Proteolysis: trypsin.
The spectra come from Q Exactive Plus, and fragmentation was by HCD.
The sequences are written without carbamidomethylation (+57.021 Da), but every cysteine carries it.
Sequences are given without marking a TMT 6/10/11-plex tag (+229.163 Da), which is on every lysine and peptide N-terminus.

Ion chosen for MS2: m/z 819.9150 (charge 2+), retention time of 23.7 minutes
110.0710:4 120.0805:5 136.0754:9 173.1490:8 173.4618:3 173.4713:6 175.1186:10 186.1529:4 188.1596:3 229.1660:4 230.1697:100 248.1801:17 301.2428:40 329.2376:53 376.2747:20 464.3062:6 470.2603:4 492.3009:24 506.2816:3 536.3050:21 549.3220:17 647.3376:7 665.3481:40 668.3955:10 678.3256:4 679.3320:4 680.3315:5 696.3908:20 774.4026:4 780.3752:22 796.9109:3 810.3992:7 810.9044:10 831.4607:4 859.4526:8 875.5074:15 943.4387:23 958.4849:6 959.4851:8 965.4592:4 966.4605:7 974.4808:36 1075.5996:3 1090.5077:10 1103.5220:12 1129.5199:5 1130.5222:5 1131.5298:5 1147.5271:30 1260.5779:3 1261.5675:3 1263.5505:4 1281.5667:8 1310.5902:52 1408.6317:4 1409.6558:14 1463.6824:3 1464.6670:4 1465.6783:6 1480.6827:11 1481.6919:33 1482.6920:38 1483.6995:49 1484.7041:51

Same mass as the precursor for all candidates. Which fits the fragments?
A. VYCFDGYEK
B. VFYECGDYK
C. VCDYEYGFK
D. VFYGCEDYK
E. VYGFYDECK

Which one? E, VYGFYDECK. Ion types: b and y; matched: 6 for A, 4 for B, 4 for C, 6 for D and 16 for E.

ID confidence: near certain
Peak labels: immonium F 120.0805; immonium Y 136.0754; tag ion 230.1697; a1 301.2428; b1 329.2376; y1 376.2747; a2 464.3062; b2 492.3009; y2 536.3050; b3 549.3220; y3-H2O 647.3376; y3 665.3481; a4 668.3955; b4 696.3908; y4 780.3752; precursor-H2O++ 810.9044; a5 831.4607; b5 859.4526; y5 943.4387; b6 974.4808; y6 1090.5077; b7 1103.5220; y7-H2O 1129.5199; y7-H2O 13C 1130.5222; y7-H2O 13C2 1131.5298; y7 1147.5271; b8 1263.5505; y8 1310.5902